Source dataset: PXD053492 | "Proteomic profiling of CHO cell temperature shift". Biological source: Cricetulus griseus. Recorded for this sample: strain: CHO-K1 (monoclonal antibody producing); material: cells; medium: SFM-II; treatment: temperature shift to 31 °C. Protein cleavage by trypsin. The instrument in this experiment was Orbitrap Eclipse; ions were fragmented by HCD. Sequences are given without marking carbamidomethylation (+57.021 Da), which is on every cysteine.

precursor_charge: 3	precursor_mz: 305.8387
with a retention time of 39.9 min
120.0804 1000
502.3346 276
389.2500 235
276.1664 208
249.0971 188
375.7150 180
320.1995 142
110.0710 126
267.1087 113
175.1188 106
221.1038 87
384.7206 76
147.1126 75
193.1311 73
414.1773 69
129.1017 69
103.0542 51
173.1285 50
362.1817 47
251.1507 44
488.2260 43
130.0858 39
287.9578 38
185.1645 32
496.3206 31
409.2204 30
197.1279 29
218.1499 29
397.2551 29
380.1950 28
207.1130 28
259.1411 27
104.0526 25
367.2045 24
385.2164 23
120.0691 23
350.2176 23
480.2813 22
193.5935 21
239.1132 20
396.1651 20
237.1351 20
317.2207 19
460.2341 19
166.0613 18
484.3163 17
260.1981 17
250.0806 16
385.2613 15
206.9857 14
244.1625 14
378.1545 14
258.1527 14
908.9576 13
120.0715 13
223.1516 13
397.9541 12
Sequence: FEHLLTR
Confidence in the match: confident, 99%
Alternatives: none found
PTMs: none | Elemental formula: C42H66N12O11 | Matched intensity: 72% | Neutral mass: 914.494 Da | Residues whose order the peaks leave open: none
Assignments:
120.0804 1000 immonium F
502.3346 276 y4
389.2500 235 y3
276.1664 208 y2
249.0971 188 internal EH-H2O
375.7150 180 y6-H2O^2
320.1995 142 y5^2
110.0710 126 immonium H
267.1087 113 internal EH
175.1188 106 y1
221.1038 87 ?
384.7206 76 y6^2
147.1126 75 ?
193.1311 73 ?
414.1773 69 b3
129.1017 69 ?
103.0542 51 ?
173.1285 50 ?
362.1817 47 internal EHL-H2O
251.1507 44 internal HL
488.2260 43 ?
130.0858 39 ?
287.9578 38 ?
185.1645 32 ?
496.3206 31 ?
409.2204 30 ?
197.1279 29 ?
218.1499 29 ?
397.2551 29 ?
380.1950 28 internal EHL
207.1130 28 ?
259.1411 27 y2-NH3
104.0526 25 ?
367.2045 24 ?
385.2164 23 ?
120.0691 23 ?
350.2176 23 ?
480.2813 22 ?
193.5935 21 ?
239.1132 20 internal EH-CO
396.1651 20 b3-H2O
237.1351 20 ?
317.2207 19 ?
460.2341 19 ?
166.0613 18 ?
484.3163 17 ?
260.1981 17 ?
250.0806 16 ?
385.2613 15 ?
206.9857 14 ?
244.1625 14 ?
378.1545 14 ?
258.1527 14 y2-H2O
908.9576 13 ?
120.0715 13 ?
223.1516 13 ?
397.9541 12 ?